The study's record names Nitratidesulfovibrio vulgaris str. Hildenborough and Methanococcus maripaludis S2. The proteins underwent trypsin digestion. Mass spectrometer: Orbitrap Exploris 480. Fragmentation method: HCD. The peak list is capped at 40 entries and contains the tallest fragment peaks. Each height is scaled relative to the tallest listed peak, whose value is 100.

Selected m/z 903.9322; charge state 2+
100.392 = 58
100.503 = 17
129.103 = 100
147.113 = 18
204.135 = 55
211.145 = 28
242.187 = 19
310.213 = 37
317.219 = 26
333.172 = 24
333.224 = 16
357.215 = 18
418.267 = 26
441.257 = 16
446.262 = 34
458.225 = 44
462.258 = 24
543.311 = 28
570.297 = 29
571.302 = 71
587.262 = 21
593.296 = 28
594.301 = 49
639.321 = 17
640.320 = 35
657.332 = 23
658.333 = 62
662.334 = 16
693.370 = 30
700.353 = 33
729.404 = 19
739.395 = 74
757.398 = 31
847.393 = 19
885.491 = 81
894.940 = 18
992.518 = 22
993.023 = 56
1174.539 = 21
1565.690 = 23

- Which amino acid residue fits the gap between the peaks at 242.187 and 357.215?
  The match is aspartate (D): gap 115.028, residue mass 115.027.

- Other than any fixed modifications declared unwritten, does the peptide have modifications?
  No, none to report.

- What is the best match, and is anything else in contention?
  LKDFENNDSYYTIGK
Assignment confidence: confident, 99%

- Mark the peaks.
  y1-H2O+	129.103
y2+	204.135
y4+	418.267
y3+	317.219
y13+	1565.690
y10+	1174.539
b2+	242.187
y14++	847.393
y1+	147.113
b3+	357.215

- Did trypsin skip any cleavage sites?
  After K2; 1 in total.

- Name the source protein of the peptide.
  Uncharacterized protein (MMP1264, Q6LXT3, Methanococcus maripaludis), residues 66 to 80.